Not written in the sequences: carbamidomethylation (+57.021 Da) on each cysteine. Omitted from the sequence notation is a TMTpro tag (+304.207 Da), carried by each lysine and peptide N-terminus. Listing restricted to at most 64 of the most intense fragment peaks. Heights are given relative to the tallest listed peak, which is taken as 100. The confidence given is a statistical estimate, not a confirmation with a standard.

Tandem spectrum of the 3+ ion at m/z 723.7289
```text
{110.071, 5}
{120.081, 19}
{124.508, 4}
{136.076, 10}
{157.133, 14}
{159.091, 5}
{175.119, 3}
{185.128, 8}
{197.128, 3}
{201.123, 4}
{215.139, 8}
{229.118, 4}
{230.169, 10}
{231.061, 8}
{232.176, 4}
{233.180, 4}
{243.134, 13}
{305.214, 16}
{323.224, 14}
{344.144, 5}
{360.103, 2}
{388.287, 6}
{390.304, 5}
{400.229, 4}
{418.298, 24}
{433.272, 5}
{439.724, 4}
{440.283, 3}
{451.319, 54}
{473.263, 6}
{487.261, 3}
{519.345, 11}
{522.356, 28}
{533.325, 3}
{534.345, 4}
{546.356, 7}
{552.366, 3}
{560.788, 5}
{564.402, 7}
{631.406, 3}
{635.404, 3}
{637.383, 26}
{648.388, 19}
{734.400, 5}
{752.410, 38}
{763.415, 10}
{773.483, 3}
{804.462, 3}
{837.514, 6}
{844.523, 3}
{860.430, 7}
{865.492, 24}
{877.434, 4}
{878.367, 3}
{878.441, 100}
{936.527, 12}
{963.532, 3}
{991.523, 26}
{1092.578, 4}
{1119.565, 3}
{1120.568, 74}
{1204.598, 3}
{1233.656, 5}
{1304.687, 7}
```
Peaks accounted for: 451.319: y1 +K | 522.356: y2 +A | 637.383: y3 +D | 752.410: y4 +D | 865.492: y5 +L | 936.527: y6 +A | 418.298: b1 +I | 519.345: b2 +T | 648.388: b3 +E | 763.415: b4 +N(deam) | 878.441: b5 +D | 991.523: b6 +I | 1120.568: b7 +Q(deam) | 1233.656: b8 +I | 1304.687: b9 +A | 734.400: y4-H2O | 860.430: b5-H2O | 390.304: a1 | 963.532: a6 | 1092.578: a7 | 157.133: int IA-CO | 185.128: int IA | 201.123: int DI-CO | 215.139: int IQ(deam)-CO | 229.118: int DI | 231.061: int N(deam)D | 243.134: int IQ(deam) | 344.144: int N(deam)DI | 360.103: int EN(deam)D | 305.214: whole tag
Putative peptide: ITEN(deam)DIQ(deam)IALDDAK - firm
Modified residues: deamidation on N4 and deamidation on Q7; Matched intensity: 76%; Cleavages seen: 13 of 13; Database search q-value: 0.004; From protein: Apolipoprotein B-100 (APOB, P04114); Measured neutral mass: 2168.165 Da; Residues the ladder does not order: none

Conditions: The biological material was derived from Homo sapiens. Digestion was done with trypsin. The mass spectrometer used was Orbitrap Exploris 480, with HCD as the fragmentation method.